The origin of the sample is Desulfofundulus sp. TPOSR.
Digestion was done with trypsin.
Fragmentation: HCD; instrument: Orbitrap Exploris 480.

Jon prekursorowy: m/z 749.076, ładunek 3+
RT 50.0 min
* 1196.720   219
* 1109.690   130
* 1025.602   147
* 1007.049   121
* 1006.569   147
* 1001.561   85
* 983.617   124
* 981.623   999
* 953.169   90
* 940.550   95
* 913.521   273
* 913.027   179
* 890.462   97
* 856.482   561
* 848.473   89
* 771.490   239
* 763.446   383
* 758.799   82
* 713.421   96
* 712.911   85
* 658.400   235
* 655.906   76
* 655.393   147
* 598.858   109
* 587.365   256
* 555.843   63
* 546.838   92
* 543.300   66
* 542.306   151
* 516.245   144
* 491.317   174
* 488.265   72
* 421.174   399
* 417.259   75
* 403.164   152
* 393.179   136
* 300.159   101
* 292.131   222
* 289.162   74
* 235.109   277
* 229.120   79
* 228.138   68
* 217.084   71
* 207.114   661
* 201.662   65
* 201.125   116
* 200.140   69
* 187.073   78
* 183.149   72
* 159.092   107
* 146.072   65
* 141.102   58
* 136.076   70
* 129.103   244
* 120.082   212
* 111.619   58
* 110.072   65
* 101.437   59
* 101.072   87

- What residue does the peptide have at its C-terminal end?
  R (arginine).

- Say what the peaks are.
  * 289.162 = y2 +NR
* 417.259 = y3 +K
* 587.365 = y5 +GL
* 658.400 = y6 +A
* 771.490 = y7 +L
* 981.623 = y9 +PI
* 491.317 = y9^2+
* 1109.690 = y10 +Q
* 1196.720 = y11 +S
* 598.858 = y11^2+
* 712.911 = y13^2+ +DL
* 763.446 = y14^2+ +T
* 856.482 = y15^2+ +W
* 913.027 = y16^2+ +I
* 235.109 = b2 +SF
* 292.131 = b3 +G
* 421.174 = b4 +E
* 546.838 = y10-NH3^2+
* 403.164 = b4-H2O
* 516.245 = b5-H2O
* 207.114 = a2
* 393.179 = a4
* 187.073 = int GE
* 201.125 = int LS
* 217.084 = int TD
* 229.120 = int DL
* 300.159 = int GEI
* 101.072 = imm. Q
* 120.082 = imm. F
* 159.092 = imm. W
* 913.521 = y16^2+ iso1

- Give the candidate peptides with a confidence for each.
  SFGEIWTDLSQPILAGLKNR, probability 99%

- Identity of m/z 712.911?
  Peak at m/z 712.911, assigned y13^2+: the last 13 residues (DLSQPILAGLKNR), charge 2+.

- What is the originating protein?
  Mycofactocin maturase MftC (nirJ1, A0A6N7IM23, Desulfofundulus thermobenzoicus), residues 323 to 342 (other genes whose proteins hold it: 1).

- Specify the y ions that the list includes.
  y2, y3, y5, y6, y7, y9, y10, y11, y13, y14, y15 and y16.

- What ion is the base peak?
  Identity of m/z 981.623: y9 - the last 9 residues (PILAGLKNR), charge 1+.